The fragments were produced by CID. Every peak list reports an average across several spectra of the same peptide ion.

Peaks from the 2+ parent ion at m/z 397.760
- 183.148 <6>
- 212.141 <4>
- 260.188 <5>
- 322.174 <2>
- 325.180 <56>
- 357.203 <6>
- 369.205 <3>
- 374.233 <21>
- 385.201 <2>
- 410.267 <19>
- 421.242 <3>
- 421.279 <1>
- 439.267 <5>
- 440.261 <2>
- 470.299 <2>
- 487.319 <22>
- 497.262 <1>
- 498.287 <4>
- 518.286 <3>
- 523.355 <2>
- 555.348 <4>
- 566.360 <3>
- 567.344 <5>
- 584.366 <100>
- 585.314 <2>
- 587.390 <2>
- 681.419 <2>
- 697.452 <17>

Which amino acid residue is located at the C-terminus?
Lysine (K).

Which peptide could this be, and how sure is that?
PLPINIK [confident, 99%]

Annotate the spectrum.
ion	m/z
y2 +IK	260.188
y3 +N	374.233
y4 +I	487.319
y5 +P	584.366
y6 +L	697.452
b4	421.279
y3-NH3	357.203
y4-NH3	470.299
y5-NH3	567.344
b5-NH3	518.286
a2	183.148
internal PIN	325.180

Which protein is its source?
Phenylalanine/tyrosine ammonia-lyase (PAL1, Q8VXG7), residues 697 to 703.

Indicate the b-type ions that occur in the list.
b4.

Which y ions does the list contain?
y2, y3, y4, y5 and y6.